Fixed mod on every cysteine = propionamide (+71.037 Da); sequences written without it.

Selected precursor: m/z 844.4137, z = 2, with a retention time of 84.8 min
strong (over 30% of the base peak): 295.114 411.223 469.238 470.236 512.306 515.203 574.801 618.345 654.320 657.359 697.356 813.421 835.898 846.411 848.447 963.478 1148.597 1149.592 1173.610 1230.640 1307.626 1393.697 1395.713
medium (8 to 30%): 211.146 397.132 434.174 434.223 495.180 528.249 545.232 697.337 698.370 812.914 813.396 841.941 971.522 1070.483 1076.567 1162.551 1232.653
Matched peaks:
* 434.223 = y4
* 618.345 = y6
* 848.447 = y8
* 963.478 = y9
* 1076.567 = y10
* 1173.610 = y11
* 1230.640 = y12
* 1393.697 = y13
* 697.356 = y13++
* 295.114 = b2
* 515.203 = b4
* 1070.483 = b9
* 835.898 = precursor-NH3++
* 211.146 = PL internal
Assignment: FM[+15.9949]YGPLDMVALTGEK, probability 99%
Modified residues: oxidation on M2; Theoretical neutral mass: 1686.7997 Da; Precursor mass error: +7.8 ppm; Bonds covered: 8 of 14; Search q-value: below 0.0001; Source protein: Membrane-associated phosphatidylinositol transfer protein 3 (PITPNM3, Q9BZ71); Residues: 655-669; Measured neutral mass: 1686.813 Da

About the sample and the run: The sample material stems from Homo sapiens. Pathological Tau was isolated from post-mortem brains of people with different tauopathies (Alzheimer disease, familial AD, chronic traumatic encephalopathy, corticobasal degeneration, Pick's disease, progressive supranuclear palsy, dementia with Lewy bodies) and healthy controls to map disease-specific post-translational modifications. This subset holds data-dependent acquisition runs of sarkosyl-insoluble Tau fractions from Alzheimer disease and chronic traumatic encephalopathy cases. Sample details: material: cerebral cortex; clinical group: chronic traumatic encephalopathy; extract: sarkosyl-insoluble fraction. enzyme=trypsin. Acquisition was done on timsTOF Pro.